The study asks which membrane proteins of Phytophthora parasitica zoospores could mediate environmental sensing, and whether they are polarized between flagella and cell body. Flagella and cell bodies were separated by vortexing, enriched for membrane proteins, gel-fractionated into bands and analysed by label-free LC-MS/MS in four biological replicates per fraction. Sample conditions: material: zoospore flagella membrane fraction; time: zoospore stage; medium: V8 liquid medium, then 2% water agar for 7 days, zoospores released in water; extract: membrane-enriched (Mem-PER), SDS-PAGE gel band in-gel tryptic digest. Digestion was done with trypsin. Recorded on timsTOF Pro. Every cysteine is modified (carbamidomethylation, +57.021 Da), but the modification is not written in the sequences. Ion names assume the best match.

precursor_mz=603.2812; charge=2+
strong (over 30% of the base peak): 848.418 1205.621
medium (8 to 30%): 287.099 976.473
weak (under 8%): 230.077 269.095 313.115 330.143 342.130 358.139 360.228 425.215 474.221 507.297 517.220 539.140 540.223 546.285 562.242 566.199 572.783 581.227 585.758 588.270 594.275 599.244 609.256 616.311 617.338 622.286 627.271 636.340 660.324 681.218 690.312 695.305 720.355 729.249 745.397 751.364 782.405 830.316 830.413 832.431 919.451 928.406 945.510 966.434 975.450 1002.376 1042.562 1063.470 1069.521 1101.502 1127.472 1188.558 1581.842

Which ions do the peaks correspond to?
  360.228 y3
  507.297 y4
  636.340 y5
  751.364 y6
  848.418 y7
  919.451 y8
  976.473 y9
  230.077 b2
  287.099 b3
  358.139 b4
  830.413 y7-H2O
  330.143 a4
  594.275 precursor-H2O²⁺
  342.130 PDE internal
  588.270 PDEFV internal

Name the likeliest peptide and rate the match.
DNGAPDEFVNK
Match confidence: near certain
Also possible: n/a
Likely interfering peptide: YPLSQAAAAASR [z=2] - y7 617.338, y8 745.397, y9 832.431, y10 945.510, y11 1042.562